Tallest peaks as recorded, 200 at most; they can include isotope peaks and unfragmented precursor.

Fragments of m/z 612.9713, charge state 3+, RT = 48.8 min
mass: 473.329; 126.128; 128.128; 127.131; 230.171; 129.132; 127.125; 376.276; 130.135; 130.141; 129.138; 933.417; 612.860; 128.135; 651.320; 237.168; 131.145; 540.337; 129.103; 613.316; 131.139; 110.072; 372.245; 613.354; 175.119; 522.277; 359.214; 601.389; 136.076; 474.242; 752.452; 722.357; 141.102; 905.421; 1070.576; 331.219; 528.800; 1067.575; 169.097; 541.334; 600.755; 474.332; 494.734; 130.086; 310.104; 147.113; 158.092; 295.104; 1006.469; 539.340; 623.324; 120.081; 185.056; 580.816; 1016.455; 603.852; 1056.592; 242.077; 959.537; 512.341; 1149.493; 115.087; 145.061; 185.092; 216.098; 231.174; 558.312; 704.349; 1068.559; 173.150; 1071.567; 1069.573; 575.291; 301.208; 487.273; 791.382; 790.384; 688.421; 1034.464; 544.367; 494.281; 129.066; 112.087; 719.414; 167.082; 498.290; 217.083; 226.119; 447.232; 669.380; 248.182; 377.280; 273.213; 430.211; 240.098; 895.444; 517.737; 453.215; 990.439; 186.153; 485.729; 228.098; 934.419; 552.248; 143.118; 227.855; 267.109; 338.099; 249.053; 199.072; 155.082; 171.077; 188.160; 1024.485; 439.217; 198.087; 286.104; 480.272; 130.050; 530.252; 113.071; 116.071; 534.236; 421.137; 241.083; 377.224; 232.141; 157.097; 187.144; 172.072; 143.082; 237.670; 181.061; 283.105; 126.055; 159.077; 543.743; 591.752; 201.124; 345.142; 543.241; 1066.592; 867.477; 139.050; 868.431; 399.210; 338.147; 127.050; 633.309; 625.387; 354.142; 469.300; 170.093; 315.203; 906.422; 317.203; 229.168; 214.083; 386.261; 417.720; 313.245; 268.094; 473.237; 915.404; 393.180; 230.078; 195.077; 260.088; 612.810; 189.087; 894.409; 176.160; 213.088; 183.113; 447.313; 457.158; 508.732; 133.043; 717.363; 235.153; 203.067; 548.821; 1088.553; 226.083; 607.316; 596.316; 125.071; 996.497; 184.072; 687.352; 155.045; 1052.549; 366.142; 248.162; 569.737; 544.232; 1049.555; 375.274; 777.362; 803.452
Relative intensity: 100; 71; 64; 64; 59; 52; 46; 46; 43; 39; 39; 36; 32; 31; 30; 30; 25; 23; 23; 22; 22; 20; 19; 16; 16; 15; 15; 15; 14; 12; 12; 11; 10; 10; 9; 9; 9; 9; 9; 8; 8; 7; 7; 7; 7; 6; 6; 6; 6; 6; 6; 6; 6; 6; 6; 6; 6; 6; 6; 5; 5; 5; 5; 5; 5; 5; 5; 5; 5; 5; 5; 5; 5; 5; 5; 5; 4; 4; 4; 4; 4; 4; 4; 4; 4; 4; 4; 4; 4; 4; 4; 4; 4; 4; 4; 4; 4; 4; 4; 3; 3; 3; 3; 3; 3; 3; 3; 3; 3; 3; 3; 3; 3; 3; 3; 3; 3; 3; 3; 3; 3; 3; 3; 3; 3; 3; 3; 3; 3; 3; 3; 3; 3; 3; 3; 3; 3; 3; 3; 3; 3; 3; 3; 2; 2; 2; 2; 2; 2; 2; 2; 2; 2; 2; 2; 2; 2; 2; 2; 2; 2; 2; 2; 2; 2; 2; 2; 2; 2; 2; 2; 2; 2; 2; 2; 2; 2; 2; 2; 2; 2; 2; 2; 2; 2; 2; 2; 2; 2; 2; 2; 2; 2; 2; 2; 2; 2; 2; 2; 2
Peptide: (+229.16)-EYEAN(-17.03)GGTDSGAPK(+229.16)
Conf.: 70%
Ions assigned: 473.329 (y2) | 126.128 (tag reporter) | 128.128 (tag reporter) | 127.131 (tag reporter) | 230.171 (tag ion) | 129.132 (tag reporter) | 127.125 (tag reporter) | 376.276 (y1) | 130.135 (tag reporter) | 130.141 (tag reporter) | 129.138 (tag reporter) | 933.417 (b7) | 128.135 (tag reporter) | 651.320 (b3) | 237.168 (y2²⁺) | 131.145 (tag reporter) | 131.139 (tag reporter) | 522.277 (b2) | 359.214 (b1) | 601.389 (y4) | 136.076 (imm Y) | 722.357 (b4) | 141.102 (int. AP-CO) | 905.421 (a7) | 331.219 (a1) | 169.097 (int. AP) | 474.332 (y2 13C) | 1006.469 (a8) | 623.324 (a3) | 185.056 (int. DS-H2O) | 1016.455 (b8-H2O) | 242.077 (int. DSG-H2O) | 1149.493 (b9) | 145.061 (int. SG) | 216.098 (int. GGT) | 231.174 (tag ion 13C) | 704.349 (b4-H2O) | 688.421 (y5) | 1034.464 (b8) | 544.367 (y3) | 494.281 (a2) | 129.066 (int. GA) | 217.083 (int. TD) | 226.119 (int. GAP) | 377.280 (y1 13C) | 934.419 (b7 13C) | 199.072 (int. TD-H2O) | 439.217 (y12³⁺) | 198.087 (int. GGT-H2O) | 237.670 (y2²⁺ 13C) | 283.105 (int. AN(-17.03)GG) | 159.077 (int. GT) | 127.050 (int. N(-17.03)G-CO) | 633.309 (b3-H2O) | 906.422 (a7 13C) | 915.404 (b7-H2O) | 260.088 (int. DSG) | 189.087 (int. TD-CO) | 203.067 (int. DS) | 226.083 (int. AN(-17.03)G) | 155.045 (int. N(-17.03)G) | 803.452 (y6)

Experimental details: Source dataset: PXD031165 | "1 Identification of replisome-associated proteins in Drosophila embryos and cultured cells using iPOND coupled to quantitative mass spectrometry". The sample derives from Drosophila melanogaster. Digestion: trypsin. Fragmentation mode: HCD.